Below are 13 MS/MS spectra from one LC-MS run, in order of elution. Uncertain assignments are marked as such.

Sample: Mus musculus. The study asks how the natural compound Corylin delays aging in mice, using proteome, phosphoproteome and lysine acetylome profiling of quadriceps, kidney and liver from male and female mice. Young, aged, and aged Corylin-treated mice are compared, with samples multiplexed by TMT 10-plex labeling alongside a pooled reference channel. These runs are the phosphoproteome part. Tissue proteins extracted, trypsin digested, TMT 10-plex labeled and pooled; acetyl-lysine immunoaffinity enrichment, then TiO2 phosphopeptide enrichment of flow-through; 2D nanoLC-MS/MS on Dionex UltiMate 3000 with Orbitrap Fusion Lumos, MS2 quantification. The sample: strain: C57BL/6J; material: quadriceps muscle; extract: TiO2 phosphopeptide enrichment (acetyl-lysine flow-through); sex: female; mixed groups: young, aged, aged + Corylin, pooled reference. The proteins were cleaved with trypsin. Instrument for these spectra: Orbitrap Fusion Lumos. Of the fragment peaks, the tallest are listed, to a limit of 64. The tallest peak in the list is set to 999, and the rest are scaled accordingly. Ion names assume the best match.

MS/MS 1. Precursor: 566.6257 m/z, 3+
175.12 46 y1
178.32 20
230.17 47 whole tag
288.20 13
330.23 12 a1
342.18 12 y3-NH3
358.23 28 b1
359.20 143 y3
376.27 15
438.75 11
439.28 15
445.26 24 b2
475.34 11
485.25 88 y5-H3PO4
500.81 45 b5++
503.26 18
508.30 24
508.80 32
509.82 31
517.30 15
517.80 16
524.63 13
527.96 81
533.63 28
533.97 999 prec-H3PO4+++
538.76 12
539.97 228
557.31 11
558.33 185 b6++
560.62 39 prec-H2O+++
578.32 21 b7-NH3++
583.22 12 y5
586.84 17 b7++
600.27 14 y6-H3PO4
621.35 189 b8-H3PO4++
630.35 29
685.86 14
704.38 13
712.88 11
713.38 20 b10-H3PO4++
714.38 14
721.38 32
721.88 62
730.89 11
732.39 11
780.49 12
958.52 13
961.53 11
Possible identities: {"(+229.16)-QSPTK(+229.16)N(+0.98)GS(+79.97)PSR": 0.65, "something unlisted": 0.35}
Neutral mass: 1696.855 Da

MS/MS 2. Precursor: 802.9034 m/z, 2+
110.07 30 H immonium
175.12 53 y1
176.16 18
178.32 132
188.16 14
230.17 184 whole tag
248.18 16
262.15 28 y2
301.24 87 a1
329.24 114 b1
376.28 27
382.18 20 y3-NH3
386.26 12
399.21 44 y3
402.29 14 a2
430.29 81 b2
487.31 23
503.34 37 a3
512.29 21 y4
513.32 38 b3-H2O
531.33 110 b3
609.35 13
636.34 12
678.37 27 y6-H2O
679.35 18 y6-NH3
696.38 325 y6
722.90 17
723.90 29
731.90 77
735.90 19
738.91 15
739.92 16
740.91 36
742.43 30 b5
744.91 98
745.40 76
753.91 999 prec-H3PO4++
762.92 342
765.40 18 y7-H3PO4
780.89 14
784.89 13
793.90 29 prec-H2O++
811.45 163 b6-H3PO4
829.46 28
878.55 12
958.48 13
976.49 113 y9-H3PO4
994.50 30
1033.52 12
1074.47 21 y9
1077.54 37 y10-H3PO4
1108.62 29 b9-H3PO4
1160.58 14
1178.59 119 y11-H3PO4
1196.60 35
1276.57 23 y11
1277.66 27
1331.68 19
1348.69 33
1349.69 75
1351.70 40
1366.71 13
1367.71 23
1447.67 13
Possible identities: {"(+229.16)-VTTPNS(+79.97)PSLHSR": 0.98}
Intensity explained: 67%
Cleavages seen: 9 of 11
Neutral mass: 1603.792 Da

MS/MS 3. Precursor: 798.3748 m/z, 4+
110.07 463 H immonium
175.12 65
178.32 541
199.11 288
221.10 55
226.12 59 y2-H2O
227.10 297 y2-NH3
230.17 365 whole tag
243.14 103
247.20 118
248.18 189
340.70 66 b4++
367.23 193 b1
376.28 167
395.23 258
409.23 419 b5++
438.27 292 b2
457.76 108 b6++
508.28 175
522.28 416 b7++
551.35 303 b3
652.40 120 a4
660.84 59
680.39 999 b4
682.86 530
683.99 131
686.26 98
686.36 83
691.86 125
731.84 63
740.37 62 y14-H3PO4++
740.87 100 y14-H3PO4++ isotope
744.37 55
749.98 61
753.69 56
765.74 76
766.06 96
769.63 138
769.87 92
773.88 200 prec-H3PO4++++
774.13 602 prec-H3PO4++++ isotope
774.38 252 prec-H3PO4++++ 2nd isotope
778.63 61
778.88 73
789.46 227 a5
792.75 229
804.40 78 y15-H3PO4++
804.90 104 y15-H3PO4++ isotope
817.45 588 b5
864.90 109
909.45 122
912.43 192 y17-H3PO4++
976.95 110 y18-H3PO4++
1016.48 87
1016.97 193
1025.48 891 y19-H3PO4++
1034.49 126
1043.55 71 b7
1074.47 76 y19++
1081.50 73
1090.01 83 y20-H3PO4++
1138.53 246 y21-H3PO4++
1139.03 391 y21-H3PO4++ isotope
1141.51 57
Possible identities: {"(+229.16)-HALEHPEPESEQNGLERPGSGRET(+79.97)PQ": 0.65, "(+229.16)-HALEHPEPESEQNGLERPGS(+79.97)GRETPQ": 0.15, "something unlisted": 0.20}
Neutral mass: 3189.470 Da

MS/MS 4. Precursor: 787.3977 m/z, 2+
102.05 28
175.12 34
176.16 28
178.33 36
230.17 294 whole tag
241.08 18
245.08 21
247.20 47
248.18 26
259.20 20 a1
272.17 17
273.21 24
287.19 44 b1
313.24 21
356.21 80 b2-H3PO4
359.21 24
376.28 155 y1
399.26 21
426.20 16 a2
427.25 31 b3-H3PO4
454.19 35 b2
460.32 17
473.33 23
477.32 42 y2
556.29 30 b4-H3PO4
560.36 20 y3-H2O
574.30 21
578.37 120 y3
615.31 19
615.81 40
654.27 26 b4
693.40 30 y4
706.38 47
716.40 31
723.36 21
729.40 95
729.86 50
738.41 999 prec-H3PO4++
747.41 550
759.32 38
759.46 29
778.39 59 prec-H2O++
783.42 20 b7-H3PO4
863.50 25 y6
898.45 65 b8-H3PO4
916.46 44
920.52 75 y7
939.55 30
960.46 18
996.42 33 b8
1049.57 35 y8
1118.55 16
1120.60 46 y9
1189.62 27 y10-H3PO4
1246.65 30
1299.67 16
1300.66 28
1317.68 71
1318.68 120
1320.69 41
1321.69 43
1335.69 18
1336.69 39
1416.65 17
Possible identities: {"(+229.16)-GS(+79.97)AQ(+0.98)GGLDTTK(+229.16)": 0.90}
Intensity explained: 56%
Cleavages seen: 9 of 10
Neutral mass: 1572.781 Da

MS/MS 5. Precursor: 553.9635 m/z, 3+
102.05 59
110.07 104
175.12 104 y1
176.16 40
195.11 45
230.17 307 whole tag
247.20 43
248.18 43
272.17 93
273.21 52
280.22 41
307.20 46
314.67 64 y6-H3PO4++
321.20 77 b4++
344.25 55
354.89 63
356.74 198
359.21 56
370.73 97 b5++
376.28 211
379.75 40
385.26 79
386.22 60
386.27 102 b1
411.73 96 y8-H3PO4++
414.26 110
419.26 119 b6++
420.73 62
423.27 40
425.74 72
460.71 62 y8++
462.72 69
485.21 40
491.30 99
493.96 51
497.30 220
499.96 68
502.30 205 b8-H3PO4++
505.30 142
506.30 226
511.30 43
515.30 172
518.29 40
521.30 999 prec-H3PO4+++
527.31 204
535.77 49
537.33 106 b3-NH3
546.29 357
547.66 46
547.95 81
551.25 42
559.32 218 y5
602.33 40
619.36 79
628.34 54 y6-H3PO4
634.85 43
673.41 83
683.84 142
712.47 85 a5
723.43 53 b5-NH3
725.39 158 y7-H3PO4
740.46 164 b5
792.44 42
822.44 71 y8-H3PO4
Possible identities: {"(+229.16)-RPASVPPS(+79.97)PSLSR": 0.98}
Intensity explained: 44%
Cleavages seen: 6 of 12
Neutral mass: 1658.869 Da

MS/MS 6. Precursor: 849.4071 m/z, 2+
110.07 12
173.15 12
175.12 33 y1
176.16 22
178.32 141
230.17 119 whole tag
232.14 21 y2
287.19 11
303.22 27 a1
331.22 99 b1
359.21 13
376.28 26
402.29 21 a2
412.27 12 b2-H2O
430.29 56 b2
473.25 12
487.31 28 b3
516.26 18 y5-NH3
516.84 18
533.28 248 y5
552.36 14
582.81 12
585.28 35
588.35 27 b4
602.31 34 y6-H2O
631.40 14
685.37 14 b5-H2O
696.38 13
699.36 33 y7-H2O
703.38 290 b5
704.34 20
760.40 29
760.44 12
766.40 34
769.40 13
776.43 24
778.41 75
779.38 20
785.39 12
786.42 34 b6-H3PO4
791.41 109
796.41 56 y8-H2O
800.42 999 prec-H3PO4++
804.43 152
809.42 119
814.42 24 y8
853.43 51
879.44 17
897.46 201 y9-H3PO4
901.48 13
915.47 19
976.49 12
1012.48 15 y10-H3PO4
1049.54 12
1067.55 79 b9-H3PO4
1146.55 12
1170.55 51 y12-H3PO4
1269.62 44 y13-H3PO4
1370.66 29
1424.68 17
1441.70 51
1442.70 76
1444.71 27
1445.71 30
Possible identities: {"(+229.16)-TVGTN(+0.98)T(+79.97)PPSPGFGR": 0.90}
Intensity explained: 66%
Cleavages seen: 9 of 13
Neutral mass: 1696.800 Da

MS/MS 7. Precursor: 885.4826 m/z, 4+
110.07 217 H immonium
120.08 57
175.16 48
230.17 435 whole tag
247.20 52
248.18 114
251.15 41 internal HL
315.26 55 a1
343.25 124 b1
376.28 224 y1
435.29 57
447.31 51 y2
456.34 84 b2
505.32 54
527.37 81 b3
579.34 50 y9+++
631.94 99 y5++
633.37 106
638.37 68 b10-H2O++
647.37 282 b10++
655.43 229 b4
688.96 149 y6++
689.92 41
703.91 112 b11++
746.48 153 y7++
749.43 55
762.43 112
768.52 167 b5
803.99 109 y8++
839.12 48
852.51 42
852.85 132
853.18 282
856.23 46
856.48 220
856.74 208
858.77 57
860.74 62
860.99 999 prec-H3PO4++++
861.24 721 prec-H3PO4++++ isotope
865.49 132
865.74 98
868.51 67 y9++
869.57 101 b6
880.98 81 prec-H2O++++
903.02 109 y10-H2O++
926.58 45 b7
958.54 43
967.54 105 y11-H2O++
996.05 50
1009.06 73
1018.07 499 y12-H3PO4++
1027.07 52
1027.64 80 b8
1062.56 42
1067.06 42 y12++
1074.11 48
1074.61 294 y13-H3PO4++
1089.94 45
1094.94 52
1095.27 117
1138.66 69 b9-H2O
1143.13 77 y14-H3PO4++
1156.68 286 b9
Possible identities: {"(+229.16)-ILAQITGTEHLT(+79.97)ESEN(+0.98)DNTK(+229.16)K(+229.16)AK(+229.16)": 0.90}
Intensity explained: 71%
Cleavages seen: 18 of 22
Neutral mass: 3537.901 Da

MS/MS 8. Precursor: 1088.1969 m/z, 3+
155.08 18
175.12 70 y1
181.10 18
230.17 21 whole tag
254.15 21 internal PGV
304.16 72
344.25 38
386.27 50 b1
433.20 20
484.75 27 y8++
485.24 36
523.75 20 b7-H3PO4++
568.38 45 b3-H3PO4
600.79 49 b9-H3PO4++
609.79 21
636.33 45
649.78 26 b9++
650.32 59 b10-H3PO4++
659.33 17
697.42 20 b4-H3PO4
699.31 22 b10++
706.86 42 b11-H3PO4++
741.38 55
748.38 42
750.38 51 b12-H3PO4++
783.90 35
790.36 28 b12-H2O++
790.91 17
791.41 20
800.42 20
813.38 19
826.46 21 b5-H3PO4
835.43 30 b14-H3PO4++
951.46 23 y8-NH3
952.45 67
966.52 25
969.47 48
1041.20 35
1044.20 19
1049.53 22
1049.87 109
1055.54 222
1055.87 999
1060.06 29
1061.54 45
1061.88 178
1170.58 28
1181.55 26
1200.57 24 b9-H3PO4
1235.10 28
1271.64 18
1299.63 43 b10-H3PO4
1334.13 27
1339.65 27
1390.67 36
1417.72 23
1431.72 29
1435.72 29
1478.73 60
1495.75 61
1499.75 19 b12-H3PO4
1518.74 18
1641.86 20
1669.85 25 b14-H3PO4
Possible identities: {"(+229.16)-RLS(+79.97)EEAC(+45.99)PGVLSVAPTVTQPPGREEQR selected as M+1": 0.90}
Intensity explained: 21%
Cleavages seen: 5 of 26
Neutral mass: 3261.569 Da (M+1 peak)

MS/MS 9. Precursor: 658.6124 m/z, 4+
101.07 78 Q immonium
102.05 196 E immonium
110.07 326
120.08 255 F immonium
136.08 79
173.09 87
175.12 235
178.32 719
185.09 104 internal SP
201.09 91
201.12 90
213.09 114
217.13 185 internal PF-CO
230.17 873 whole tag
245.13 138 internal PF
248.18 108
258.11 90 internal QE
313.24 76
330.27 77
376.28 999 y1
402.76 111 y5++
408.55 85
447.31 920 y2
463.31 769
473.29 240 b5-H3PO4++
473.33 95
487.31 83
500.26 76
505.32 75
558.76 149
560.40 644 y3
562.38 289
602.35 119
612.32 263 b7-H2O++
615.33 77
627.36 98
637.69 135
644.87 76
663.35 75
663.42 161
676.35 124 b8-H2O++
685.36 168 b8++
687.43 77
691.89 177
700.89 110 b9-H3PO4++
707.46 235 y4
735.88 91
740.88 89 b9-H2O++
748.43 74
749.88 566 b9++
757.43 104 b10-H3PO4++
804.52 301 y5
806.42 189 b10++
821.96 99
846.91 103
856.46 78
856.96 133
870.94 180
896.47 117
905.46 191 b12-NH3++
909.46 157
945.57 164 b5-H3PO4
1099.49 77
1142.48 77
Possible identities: {"(+229.16)-K(+229.16)TTSS(+79.97)PTQELQSPFLAK(+229.16) selected as M+1": 0.55, "(+229.16)-K(+229.16)TTS(+79.97)SPTQELQSPFLAK(+229.16) selected as M+1": 0.15, "(+229.16)-K(+229.16)T(+79.97)TSSPTQELQ(+0.98)SPFLAK(+229.16)": 0.15, "(+229.16)-K(+229.16)TT(+79.97)SSPTQELQSPFLAK(+229.16) selected as M+1": 0.05}
Neutral mass: 2630.420 Da (M+1 peak)

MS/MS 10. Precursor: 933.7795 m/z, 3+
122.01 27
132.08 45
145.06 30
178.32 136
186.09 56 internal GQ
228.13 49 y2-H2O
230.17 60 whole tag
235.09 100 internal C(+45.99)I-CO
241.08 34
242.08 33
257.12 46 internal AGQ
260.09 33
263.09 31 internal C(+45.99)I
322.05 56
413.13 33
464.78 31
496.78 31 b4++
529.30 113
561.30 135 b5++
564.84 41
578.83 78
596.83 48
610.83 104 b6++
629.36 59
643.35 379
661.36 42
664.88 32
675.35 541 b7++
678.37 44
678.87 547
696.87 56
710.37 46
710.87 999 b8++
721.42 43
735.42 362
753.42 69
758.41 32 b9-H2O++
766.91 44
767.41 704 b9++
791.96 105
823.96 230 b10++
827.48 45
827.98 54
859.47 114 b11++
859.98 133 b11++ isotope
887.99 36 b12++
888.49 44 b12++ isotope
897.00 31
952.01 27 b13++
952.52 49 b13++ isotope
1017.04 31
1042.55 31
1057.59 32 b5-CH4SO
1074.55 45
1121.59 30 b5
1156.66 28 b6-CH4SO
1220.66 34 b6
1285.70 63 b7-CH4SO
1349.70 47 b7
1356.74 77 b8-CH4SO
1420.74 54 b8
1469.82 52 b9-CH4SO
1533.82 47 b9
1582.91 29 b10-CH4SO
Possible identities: {"(+229.16)-M(+15.99)K(+229.16)EEEVEALLAGQEDSNGC(+45.99)IN": 0.99}
Intensity explained: 59%
Cleavages seen: 10 of 20
Neutral mass: 2798.317 Da

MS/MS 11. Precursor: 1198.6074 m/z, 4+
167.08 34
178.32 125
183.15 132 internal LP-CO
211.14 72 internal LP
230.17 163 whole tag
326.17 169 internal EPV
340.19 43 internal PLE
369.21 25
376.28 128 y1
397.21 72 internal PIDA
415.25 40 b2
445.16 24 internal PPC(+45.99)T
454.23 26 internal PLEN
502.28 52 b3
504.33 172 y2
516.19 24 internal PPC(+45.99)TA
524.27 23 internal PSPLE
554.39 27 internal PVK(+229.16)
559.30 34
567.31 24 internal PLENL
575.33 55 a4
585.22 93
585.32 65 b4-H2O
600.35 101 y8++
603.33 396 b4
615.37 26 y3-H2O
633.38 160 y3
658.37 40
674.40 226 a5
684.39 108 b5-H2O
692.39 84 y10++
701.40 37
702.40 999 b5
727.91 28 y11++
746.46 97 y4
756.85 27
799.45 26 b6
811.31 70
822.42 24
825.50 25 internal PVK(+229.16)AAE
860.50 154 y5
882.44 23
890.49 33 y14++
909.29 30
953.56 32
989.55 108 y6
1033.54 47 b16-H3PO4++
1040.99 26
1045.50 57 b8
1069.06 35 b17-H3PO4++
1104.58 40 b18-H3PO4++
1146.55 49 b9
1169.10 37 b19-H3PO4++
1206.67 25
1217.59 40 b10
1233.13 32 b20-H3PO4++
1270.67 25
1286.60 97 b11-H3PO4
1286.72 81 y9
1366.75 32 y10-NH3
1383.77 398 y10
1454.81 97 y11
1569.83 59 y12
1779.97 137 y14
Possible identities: {"(+229.16)-GQSTVPPC(+45.99)TAS(+79.97)PEPVK(+229.16)AAEQM(+15.99)STLPIDAPSPLENLEQK(+229.16) selected as M+1": 0.98}
Intensity explained: 88%
Cleavages seen: 20 of 37
Neutral mass: 4790.400 Da (M+1 peak)

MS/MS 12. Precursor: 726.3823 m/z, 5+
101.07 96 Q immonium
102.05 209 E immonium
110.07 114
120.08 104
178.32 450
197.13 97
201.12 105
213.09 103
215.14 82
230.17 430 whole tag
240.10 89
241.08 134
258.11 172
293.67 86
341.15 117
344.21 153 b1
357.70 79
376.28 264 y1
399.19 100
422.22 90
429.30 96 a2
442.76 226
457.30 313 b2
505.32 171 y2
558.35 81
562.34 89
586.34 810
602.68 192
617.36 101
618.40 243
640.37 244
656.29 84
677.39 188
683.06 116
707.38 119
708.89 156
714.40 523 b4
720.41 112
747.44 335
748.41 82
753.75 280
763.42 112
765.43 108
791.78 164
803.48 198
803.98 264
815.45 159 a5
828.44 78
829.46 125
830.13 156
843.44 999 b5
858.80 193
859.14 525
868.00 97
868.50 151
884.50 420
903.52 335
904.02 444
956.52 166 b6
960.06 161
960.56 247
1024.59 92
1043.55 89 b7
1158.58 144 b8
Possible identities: {"(+229.16)-NLQEEISDLT(+79.97)EQIAETGK(+229.16)NLQEVEK(+229.16) selected as M+2": 0.40, "(+229.16)-NLQEEISDLTEQIAET(+79.97)GK(+229.16)NLQEVEK(+229.16) selected as M+2": 0.30, "(+229.16)-NLQQEIS(+79.97)DLTEQIAEGGK(+229.16)HIHELEK(+229.16) selected as M+1": 0.05, "something unlisted": 0.25}
Neutral mass: 3626.875 Da (M+2 peak)

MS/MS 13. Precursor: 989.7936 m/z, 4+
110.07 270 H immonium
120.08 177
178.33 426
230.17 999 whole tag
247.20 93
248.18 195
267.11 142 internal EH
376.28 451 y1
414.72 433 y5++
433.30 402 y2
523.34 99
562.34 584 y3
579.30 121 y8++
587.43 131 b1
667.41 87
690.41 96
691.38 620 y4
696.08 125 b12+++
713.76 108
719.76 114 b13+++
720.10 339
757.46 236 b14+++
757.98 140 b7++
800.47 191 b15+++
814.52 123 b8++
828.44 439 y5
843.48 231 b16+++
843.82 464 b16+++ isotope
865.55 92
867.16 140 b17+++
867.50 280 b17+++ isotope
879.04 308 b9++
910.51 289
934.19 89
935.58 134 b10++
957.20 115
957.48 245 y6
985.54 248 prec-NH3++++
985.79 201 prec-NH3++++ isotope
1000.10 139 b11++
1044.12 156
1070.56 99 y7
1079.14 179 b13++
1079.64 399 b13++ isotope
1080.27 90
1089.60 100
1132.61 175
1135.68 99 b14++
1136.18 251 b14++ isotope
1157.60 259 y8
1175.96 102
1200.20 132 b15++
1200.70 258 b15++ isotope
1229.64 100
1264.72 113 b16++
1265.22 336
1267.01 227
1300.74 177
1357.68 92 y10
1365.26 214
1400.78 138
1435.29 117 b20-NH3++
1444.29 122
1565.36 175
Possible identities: {"(+229.16)-K(+229.16)QLEAEK(+229.16)LELQ(+0.98)SALEEAEASLEHEEGK(+229.16)": 0.98}
Intensity explained: 70%
Cleavages seen: 20 of 26
Neutral mass: 3955.145 Da